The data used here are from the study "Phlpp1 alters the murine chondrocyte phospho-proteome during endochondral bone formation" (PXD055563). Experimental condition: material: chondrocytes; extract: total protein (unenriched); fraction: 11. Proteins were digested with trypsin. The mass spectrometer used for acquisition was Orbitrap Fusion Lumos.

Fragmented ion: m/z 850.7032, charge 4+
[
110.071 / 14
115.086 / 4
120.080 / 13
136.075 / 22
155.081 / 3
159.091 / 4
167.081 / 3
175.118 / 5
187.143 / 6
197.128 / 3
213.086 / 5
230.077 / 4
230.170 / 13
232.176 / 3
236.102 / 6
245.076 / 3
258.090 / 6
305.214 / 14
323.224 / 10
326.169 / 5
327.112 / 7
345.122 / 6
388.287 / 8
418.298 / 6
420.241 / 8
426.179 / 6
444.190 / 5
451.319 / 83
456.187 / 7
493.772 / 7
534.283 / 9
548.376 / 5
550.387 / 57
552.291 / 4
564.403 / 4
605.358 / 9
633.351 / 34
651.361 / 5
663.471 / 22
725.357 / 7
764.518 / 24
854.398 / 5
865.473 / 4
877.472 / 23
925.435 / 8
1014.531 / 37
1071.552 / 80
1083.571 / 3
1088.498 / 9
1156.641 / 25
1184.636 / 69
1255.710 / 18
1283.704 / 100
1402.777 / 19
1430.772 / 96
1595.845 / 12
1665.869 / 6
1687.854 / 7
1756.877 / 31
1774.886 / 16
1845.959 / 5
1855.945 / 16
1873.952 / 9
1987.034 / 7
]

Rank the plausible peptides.
1. [+304.2071]-DNVPFHGLVFPC[+57.0215]SVLGAEDNYTLVK[+304.2071]: very strong

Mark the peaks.
1283.704	b9
1430.772	b10
451.319	y1
1071.552	b7
1184.636	b8
550.387	y2
1014.531	b6
633.351	b3
1756.877	b13-H2O
1156.641	y7
764.518	y4
877.472	b5
663.471	y3
136.075	immonium Y
1402.777	a10
1255.710	a9
1855.945	b14-H2O
1774.886	b13
305.214	tag ion
110.071	immonium H
120.080	immonium F
534.283	b2
1873.952	b14
605.358	a3
420.241	b1
327.112	PC[+57.0215]S-H2O internal
1687.854	b12
1987.034	b15
345.122	PC[+57.0215]S internal
258.090	PC[+57.0215] internal
651.361	PFHGLV internal
1845.959	a14
444.190	PC[+57.0215]SV internal
552.291	PFHGL internal
230.077	DN internal
245.076	ED internal
197.128	VP internal